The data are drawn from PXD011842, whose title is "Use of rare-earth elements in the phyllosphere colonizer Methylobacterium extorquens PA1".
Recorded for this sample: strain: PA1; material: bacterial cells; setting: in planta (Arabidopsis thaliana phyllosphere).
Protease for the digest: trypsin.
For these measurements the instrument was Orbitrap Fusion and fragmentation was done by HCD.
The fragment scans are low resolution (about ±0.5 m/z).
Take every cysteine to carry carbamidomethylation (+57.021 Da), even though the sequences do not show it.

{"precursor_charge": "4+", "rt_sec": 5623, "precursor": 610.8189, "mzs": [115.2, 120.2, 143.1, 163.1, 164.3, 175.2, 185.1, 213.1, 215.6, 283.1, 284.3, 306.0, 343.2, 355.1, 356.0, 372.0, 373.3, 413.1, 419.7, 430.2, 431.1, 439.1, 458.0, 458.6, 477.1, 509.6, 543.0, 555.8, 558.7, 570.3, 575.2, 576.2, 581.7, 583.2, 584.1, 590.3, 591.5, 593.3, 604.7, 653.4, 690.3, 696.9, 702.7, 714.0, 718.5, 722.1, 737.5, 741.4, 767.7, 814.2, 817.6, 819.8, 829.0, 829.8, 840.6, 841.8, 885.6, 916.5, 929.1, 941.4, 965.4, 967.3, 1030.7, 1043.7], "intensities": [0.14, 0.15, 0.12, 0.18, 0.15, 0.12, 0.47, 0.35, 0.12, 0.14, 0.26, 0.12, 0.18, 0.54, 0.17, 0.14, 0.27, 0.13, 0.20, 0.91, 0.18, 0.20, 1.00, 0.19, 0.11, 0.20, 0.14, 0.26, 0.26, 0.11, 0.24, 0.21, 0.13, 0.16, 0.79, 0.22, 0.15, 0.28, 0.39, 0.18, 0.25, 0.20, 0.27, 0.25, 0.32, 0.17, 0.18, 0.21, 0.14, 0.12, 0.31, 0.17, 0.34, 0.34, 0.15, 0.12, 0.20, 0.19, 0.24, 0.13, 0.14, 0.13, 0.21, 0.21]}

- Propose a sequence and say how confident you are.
  #1 VLAATGASLDDFLHLVDSGQGPTR 0.99

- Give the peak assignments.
    120.2 immonium F
  175.2 y1
  185.1 a2
  213.1 b2
  284.3 b3
  373.3 y3
  430.2 y4
  431.1 y4 13C
  581.7 b12(2+)
  584.1 y11(2+) or b7
  653.4 b8-18
  714.0 y13(2+)
  817.6 y8
  829.0 y15(2+)
  885.6 y16(2+)
  916.5 y9
  929.1 y17(2+)
  1043.7 y20(2+)

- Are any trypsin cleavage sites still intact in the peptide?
  No missed cleavages.

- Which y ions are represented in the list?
  y1, y3, y4, y8, y9, y13, y15, y16, y17 and y20.

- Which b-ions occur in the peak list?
  b2, b3 and b12.

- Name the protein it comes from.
  DNA-binding protein (BK022_08630, A0A1S1P7D0), residues 59 to 82.